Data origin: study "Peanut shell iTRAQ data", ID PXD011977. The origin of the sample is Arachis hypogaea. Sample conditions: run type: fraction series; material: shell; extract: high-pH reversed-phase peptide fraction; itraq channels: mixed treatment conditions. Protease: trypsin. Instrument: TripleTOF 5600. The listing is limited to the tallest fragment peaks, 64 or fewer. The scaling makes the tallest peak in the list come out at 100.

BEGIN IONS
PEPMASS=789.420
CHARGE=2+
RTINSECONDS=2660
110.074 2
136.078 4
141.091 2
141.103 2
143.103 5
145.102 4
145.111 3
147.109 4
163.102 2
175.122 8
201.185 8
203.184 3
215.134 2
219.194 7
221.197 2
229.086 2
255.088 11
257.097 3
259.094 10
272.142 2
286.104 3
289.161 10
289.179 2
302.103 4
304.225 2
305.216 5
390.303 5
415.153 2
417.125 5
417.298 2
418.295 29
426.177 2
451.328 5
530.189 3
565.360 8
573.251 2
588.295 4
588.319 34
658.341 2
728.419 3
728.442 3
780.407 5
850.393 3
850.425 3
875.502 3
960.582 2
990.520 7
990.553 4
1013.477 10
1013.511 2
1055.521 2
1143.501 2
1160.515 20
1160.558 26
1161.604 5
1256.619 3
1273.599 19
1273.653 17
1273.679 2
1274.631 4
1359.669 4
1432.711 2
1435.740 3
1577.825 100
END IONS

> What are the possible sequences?
(itraq8)-IFYFDIGENR
Confidence in the match: 0.99

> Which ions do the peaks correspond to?
289.161	y2
588.319	y5
850.393	y7
1013.477	y8
1160.558	y9
418.295	b1
565.360	b2
728.419	b3
875.502	b4
990.520	b5
1143.501	y9-NH3
390.303	a1
780.407	p-H2O++
1577.825	p
136.078	immonium Y